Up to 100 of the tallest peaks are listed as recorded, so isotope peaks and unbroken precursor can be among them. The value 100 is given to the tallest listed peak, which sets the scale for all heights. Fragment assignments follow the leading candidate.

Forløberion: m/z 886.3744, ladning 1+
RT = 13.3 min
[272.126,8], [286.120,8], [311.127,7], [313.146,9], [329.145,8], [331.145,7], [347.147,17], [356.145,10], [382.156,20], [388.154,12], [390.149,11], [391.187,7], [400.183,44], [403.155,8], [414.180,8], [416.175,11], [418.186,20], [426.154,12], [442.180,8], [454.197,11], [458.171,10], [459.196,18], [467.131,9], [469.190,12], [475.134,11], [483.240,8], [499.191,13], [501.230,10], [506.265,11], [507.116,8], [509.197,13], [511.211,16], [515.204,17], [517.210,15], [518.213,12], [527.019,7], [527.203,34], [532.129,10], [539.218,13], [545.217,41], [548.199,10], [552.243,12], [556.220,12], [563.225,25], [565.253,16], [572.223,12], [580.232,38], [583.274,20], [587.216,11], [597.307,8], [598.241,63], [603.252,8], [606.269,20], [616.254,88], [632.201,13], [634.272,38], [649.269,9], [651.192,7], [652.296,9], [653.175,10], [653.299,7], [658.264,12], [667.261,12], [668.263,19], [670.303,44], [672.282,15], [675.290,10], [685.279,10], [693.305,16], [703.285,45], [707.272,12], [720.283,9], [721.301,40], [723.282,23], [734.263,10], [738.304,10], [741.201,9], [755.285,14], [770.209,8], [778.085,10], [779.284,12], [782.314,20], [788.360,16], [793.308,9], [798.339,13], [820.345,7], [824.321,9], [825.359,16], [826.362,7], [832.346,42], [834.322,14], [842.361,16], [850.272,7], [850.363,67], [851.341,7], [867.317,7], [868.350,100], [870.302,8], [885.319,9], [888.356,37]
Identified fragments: 583.27 = y6 | 670.30 = y7 | 563.23 = b6 | 634.27 = b7 | 721.30 = b8 | 565.25 = y6-H2O | 652.30 = y7-H2O | 545.22 = b6-H2O | 616.25 = b7-H2O | 703.29 = b8-H2O | 606.27 = a7 | 693.31 = a8 | 653.30 = y7-H2O isotope
Leading candidate: SESTGTASF 0.99
Mods: none; Elemental formula: C36H55N9O17; Calculated mass: 885.3716 Da; Intensity explained: 24%; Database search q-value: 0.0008; Protein's organism: Homo sapiens; Order not fixed by the main ion series: S1-E2, T4-T6

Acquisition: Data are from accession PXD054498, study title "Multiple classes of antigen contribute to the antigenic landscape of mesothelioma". The sample derives from Homo sapiens. Sample details: material: pleural effusion cells; clinical group: epithelioid malignant pleural mesothelioma; extract: HLA class I peptides (W6/32 immunoprecipitation). Protease digestion: not performed. Spectra from Bruker Daltonics timsTOF series.